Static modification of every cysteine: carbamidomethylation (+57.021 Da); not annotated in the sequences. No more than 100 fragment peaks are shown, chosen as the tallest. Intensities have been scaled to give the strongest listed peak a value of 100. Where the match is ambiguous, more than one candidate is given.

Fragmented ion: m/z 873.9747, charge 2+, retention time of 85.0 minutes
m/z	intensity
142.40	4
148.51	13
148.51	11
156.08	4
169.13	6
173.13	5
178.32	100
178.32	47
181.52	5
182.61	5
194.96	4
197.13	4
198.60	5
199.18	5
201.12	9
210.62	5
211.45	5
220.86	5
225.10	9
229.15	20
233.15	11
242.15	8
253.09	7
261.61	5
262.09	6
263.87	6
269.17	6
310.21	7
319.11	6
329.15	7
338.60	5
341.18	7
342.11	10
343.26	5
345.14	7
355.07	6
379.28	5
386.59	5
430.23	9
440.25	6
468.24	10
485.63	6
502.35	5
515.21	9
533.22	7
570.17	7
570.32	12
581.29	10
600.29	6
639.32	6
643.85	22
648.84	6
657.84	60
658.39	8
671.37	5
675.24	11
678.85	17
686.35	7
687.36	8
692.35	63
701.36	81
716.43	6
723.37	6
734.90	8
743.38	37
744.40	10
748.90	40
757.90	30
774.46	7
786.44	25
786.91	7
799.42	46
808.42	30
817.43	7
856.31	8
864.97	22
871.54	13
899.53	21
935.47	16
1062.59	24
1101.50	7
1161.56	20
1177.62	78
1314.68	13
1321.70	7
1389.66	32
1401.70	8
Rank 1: TRSVTLQIYN(+0.98)HSLTL [secure, 99%]
Error: +2.1 ppm | Explained intensity: 48% | Bonds covered: 9 of 14 | Neutral mass: 1745.935 Da | Residues whose order the peaks leave open: T1-L6
Marked peaks:
173.13 → internal VT-CO
201.12 → internal VT
225.10 → internal HS
233.15 → y2
242.15 → internal LQ
253.09 → internal N(+0.98)H
570.32 → y5
648.84 → b11-H2O^2
657.84 → b11^2
658.39 → b6
692.35 → b12-H2O^2
701.36 → b12^2
748.90 → b13-H2O^2
757.90 → b13^2
786.44 → b7
799.42 → b14-H2O^2
808.42 → b14^2
864.97 → parent-H2O^2
871.54 → a8
899.53 → b8
1062.59 → b9
1177.62 → b10
1314.68 → b11
1401.70 → b12

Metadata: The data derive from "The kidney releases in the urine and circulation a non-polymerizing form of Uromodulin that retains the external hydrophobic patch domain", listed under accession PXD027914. The analysed material came from Homo sapiens. Proteolysis: chymotrypsin. Precursor fragmentation: HCD.